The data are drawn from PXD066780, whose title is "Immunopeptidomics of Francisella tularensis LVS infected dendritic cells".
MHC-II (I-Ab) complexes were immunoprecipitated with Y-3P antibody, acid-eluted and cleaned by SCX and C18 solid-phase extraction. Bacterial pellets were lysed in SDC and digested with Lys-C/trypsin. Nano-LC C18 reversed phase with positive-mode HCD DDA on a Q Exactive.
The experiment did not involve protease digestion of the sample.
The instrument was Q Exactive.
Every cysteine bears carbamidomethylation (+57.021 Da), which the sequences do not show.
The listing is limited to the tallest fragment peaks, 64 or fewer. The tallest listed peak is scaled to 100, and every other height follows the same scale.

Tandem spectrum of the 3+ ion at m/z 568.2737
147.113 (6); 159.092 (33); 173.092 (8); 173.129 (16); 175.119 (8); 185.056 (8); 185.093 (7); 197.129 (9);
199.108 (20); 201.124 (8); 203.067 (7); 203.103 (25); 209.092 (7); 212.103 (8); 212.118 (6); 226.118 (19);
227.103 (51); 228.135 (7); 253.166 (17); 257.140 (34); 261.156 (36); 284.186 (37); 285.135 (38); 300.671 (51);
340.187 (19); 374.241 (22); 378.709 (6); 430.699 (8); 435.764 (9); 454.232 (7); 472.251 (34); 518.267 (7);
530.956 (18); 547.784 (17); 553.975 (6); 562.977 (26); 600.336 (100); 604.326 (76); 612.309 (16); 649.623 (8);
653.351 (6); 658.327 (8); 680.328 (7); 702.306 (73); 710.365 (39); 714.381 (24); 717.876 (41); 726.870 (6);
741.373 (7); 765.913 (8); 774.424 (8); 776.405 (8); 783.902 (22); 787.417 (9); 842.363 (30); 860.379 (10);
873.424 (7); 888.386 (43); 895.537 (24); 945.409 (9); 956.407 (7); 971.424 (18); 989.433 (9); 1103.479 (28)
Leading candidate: DDIRSDWTNPEINK
Estimated probability: 99%
Intensity explained: 42%
Backbone bonds with an ion: 7 of 13
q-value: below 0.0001
Observed mass: 1701.799 Da
Peak annotations:
147.113 (6) "y1"; 159.092 (33) "immonium W"; 173.092 (8) "?"; 173.129 (16) "?"; 175.119 (8) "?"; 185.056 (8) "?"; 185.093 (7) "?"; 197.129 (9) "?";
199.108 (20) "?"; 201.124 (8) "?"; 203.067 (7) "a2"; 203.103 (25) "?"; 209.092 (7) "?"; 212.103 (8) "?"; 212.118 (6) "?"; 226.118 (19) "?";
227.103 (51) "?"; 228.135 (7) "?"; 253.166 (17) "?"; 257.140 (34) "?"; 261.156 (36) "y2"; 284.186 (37) "?"; 285.135 (38) "b5-H2O(2+)"; 300.671 (51) "y5(2+)";
340.187 (19) "internal PEI"; 374.241 (22) "y3"; 378.709 (6) "?"; 430.699 (8) "?"; 435.764 (9) "?"; 454.232 (7) "internal NPEI"; 472.251 (34) "internal DIRS"; 518.267 (7) "?";
530.956 (18) "?"; 547.784 (17) "?"; 553.975 (6) "?"; 562.977 (26) "?"; 600.336 (100) "y5"; 604.326 (76) "?"; 612.309 (16) "?"; 649.623 (8) "?";
653.351 (6) "?"; 658.327 (8) "?"; 680.328 (7) "?"; 702.306 (73) "b6"; 710.365 (39) "?"; 714.381 (24) "y6"; 717.876 (41) "?"; 726.870 (6) "?";
741.373 (7) "?"; 765.913 (8) "?"; 774.424 (8) "?"; 776.405 (8) "?"; 783.902 (22) "?"; 787.417 (9) "?"; 842.363 (30) "?"; 860.379 (10) "?";
873.424 (7) "?"; 888.386 (43) "b7"; 895.537 (24) "?"; 945.409 (9) "?"; 956.407 (7) "?"; 971.424 (18) "b8-H2O"; 989.433 (9) "b8"; 1103.479 (28) "b9"